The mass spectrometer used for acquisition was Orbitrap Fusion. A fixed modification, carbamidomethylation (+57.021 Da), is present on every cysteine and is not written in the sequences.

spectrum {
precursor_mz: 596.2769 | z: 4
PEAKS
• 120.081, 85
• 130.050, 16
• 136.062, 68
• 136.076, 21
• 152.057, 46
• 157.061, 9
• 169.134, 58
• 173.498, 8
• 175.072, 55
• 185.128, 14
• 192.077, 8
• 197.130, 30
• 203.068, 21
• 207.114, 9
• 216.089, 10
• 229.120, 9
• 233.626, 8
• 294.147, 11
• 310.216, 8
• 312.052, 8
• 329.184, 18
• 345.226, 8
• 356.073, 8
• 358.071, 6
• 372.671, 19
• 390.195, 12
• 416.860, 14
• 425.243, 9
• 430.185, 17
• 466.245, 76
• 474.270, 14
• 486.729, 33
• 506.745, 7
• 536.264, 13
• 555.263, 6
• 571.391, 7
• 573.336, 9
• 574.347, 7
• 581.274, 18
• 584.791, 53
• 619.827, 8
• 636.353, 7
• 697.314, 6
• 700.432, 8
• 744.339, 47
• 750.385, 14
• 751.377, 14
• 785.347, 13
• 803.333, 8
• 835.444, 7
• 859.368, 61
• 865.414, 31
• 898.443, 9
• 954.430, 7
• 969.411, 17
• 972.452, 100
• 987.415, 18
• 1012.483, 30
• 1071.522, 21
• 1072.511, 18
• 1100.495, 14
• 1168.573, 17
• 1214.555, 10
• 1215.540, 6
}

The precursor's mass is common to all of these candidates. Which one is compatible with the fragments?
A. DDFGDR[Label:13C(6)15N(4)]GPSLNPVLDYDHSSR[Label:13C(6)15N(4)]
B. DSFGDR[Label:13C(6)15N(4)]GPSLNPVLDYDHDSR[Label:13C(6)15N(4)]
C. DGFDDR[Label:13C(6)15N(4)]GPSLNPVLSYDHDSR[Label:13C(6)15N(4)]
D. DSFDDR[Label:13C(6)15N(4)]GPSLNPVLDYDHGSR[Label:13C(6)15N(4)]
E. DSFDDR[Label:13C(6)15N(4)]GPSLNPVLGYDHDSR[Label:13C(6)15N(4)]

D fits best. Matched b and y ion counts: 2 for A, 2 for B, 1 for C, 21 for D and 15 for E.

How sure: 99%
Labelled peaks:
120.081 F immonium
136.076 Y immonium
169.134 internal-PV-28
175.072 a(2)
185.128 y(1)
197.130 internal-PV
203.068 b(2)
229.120 internal-LD
233.626 y(4)^2
310.216 internal-PVL
329.184 y(3)
372.671 y(6)^2
390.195 y(10)^3
425.243 internal-PVLD
430.185 y(7)^2
466.245 y(4)
486.729 y(8)^2
536.264 y(9)^2
581.274 y(5)
584.791 y(10)^2
744.339 y(6)
803.333 b(7)
859.368 y(7)
969.411 b(9)-18
972.452 y(8)
987.415 b(9)
1071.522 y(9)
1072.511 a(10)
1100.495 b(10)
1168.573 y(10)
1214.555 b(11)
1215.540 b(11)+i